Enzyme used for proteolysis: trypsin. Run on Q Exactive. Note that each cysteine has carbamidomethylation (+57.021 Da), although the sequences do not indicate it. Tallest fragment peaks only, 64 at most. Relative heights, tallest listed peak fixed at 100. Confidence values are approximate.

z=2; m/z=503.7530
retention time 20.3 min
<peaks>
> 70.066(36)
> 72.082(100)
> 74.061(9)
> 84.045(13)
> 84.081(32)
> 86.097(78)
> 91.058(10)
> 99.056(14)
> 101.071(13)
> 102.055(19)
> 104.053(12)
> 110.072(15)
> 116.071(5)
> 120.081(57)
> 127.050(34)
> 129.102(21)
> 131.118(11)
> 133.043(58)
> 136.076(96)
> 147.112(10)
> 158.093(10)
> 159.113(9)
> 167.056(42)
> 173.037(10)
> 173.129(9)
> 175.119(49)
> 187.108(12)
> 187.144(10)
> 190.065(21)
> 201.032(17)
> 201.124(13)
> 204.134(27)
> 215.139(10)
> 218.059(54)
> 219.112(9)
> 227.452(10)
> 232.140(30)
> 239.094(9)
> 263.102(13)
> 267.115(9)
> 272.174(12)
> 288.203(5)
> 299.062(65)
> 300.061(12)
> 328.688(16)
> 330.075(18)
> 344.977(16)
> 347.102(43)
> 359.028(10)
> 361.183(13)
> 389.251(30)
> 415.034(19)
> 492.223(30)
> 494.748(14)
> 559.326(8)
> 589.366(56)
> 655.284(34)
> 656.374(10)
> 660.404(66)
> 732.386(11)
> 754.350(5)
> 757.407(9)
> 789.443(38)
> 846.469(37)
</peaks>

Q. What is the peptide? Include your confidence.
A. CGEASITLR
Confidence in the match: 0.99
Other contenders: none in contention

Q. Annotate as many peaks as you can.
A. 86.097 imm L/I, 660.404 y6, 133.043 a1, 589.366 y5, 218.059 b2, 175.119 y1, 347.102 b3, 789.443 y7, 846.469 y8, 389.251 y3, 190.065 a2, 102.055 imm E, 494.748 parent-H2O 2+, 84.045 imm E-H2O, 158.093 y1-NH3, 74.061 imm T, 288.203 y2
Looks chimeric with: M[Oxidation]KDGGYSVYMEGR, 3+, precursor 503.56. Ions: 232.140 y2, 361.183 y3, 492.223 y4, 655.284 y5, 754.350 y6